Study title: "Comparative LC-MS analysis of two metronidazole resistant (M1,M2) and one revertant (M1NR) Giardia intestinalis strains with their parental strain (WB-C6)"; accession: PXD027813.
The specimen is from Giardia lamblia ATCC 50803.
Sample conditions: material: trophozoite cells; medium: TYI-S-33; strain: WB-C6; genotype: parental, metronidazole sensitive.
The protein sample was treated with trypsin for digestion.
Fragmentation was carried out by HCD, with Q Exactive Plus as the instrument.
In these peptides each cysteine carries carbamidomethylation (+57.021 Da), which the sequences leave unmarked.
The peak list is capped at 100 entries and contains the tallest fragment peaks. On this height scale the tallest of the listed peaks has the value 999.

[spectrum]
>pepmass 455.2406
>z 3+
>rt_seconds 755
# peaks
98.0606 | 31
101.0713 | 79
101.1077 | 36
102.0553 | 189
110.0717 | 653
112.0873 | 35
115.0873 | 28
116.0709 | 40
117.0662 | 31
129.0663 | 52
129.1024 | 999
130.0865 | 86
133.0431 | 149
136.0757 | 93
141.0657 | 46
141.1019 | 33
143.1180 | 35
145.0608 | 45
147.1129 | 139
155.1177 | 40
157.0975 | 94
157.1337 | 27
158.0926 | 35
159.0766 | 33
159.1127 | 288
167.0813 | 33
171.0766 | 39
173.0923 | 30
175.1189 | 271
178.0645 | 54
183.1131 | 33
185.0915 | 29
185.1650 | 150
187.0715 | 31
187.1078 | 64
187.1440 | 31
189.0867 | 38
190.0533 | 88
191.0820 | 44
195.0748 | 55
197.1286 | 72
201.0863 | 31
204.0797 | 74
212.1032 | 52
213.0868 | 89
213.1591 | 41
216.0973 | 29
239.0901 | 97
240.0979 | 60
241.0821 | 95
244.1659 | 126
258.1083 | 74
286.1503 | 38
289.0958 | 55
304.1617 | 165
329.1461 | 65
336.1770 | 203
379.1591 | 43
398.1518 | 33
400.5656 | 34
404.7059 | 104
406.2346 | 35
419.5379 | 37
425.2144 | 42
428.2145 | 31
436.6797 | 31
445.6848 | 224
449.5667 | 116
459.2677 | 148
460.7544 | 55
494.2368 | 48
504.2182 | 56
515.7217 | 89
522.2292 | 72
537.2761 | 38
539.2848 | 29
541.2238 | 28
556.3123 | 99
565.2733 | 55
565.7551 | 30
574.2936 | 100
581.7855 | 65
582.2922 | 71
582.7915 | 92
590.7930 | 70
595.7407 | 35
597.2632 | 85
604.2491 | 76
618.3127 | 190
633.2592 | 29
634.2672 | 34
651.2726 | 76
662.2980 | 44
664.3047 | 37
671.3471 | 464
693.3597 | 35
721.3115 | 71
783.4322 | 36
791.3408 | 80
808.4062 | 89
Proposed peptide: KAGEAVHPDANVR - 99%
Formula: C57H94N20O19; Theoretical neutral mass: 1362.7004 Da; Precursor mass error: -0.3 ppm; Share of listed intensity explained: 35%; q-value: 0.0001; Taxon: Giardia intestinalis
Peak identities: 101.11 = a1 | 102.06 = Imm-E | 110.07 = Imm-H | 112.09 = Imm-R-NH3 | 158.09 = y1-NH3 | 175.12 = y1 | 183.11 = b2-NH3 | 185.09 = b4-NH3(2+) | 240.10 = internal-AGE-H2O | 258.11 = internal-AGE | 329.15 = internal-AGEA | 336.18 = y6(2+) | 404.71 = y7(2+) | 449.57 = parent-NH3(3+) | 459.27 = y4 | 539.28 = b6-NH3 | 556.31 = b6 | 574.29 = y5 | 582.79 = y11(2+) | 618.31 = y12(2+) | 671.35 = y6 | 808.41 = y7